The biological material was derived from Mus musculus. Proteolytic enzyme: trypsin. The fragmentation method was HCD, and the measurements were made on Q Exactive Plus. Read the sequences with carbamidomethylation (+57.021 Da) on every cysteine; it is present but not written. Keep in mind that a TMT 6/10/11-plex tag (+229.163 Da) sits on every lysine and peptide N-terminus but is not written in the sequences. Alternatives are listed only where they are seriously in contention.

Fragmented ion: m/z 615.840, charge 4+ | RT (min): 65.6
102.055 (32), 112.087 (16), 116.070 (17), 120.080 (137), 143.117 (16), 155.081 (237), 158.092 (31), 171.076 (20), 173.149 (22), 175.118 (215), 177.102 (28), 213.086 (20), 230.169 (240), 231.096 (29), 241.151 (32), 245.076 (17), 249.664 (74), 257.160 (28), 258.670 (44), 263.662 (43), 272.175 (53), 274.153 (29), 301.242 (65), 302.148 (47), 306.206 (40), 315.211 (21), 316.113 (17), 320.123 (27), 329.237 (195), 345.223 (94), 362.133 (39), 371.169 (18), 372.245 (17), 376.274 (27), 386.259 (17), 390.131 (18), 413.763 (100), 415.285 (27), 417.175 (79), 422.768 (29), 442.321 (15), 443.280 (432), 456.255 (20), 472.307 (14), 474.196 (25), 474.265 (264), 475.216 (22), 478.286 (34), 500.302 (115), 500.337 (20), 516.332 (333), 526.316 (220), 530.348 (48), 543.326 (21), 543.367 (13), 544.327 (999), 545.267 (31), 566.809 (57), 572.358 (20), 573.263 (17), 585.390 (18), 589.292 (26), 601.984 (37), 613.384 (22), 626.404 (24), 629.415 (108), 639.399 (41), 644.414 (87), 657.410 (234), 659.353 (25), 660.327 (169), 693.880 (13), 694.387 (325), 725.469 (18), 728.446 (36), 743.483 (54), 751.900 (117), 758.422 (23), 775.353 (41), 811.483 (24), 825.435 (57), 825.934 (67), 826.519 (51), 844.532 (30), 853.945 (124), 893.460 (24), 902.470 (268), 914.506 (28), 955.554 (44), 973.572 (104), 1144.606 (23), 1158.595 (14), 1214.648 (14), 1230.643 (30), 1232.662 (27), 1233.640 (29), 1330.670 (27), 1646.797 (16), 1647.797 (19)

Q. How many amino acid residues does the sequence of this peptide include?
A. Number of residues: 19.

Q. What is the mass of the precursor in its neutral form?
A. The expression (m/z − 1.00728) × 4 evaluates to 2459.331 Da.

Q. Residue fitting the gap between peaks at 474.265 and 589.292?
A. The interval measures 115.027 and matches aspartate (D), residue mass 115.027.

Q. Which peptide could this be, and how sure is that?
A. VNTIPGFDGVVKDADEAVR
Match probability: 0.99

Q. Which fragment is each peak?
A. 544.327 is b3+, 443.280 is b2+, 516.332 is a3+, 694.387 is y11++, 902.470 is y15++, 474.265 is y4+, 230.169 is tag ion, 155.081 is PG internal, 657.410 is b4+, 526.316 is b3-H2O+, 175.118 is y1+, 329.237 is b1+, 660.327 is y6+, 120.080 is immonium F, 853.945 is y14++, 751.900 is y12++, 629.415 is a4+, 345.223 is y3+, 417.175 is PGFD internal, 825.934 is y13++ isotope, 301.242 is a1+, 566.809 is y8++, 825.435 is y13++, 302.148 is PGF internal, 775.353 is y7+, 639.399 is b4-H2O+, 601.984 is y15+++, 102.055 is immonium E, 158.092 is y1-NH3+, 257.160 is y2-NH3+, 415.285 is a2+, 320.123 is GFD internal, 589.292 is y5+, 474.196 is PGFDG internal, 659.353 is KDAD internal, 811.483 is b6+, 893.460 is y15-H2O++, 456.255 is y4-H2O+, 572.358 is VKD internal, 573.263 is PGFDGV internal, 316.113 is ADE internal, 245.076 is DE internal, 112.087 is immonium R-NH3, 1214.648 is y9-NH3+

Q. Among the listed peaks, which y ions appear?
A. y1, y3, y4, y5, y6, y7, y8, y11, y12, y13, y14 and y15.

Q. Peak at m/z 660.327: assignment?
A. The m/z 660.327 peak is y6+, meaning the last 6 residues (ADEAVR), charge 1+.

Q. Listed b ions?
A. b1, b2, b3, b4 and b6.